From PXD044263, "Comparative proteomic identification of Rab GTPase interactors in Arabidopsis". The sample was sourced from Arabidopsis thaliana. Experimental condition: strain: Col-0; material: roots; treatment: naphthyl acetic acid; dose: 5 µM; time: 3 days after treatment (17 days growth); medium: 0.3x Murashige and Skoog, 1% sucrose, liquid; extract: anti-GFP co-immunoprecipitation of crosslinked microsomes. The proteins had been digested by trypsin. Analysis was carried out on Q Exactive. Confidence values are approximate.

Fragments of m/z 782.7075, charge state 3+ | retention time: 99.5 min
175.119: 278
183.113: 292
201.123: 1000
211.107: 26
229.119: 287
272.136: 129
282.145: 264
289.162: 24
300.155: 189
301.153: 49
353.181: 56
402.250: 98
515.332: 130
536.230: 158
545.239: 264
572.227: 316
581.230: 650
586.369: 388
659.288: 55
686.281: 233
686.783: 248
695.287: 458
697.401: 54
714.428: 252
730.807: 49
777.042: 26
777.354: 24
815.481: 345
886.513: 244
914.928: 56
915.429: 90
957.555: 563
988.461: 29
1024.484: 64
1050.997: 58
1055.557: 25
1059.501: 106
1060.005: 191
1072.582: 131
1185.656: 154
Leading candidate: EVAAFAQFGSDLDAATQALLNR plus a calcium ion in place of two protons (+37.947 Da), site not determined, good
Fragment assignments:
175.12	y(1)
289.16	y(2)
402.25	y(3)
515.33	y(4)
586.37	y(5)
714.43	y(6)
815.48	y(7)
886.51	y(8)
957.56	y(9)
1072.58	y(10)
1185.66	y(11)
914.93	y(17)²⁺
988.46	y(18)²⁺
1059.50	y(20)²⁺
229.12	b(2)
300.16	b(3)
272.14	y(2)-NH3
697.40	y(6)-NH3
1055.56	y(10)-NH3
1051.00	y(20)-NH3²⁺
211.11	b(2)-H2O
282.15	b(3)-H2O
353.18	b(4)-H2O
201.12	a(2)
301.15	int ATQ
915.43	y(17)²⁺ iso1
1060.01	y(20)²⁺ iso1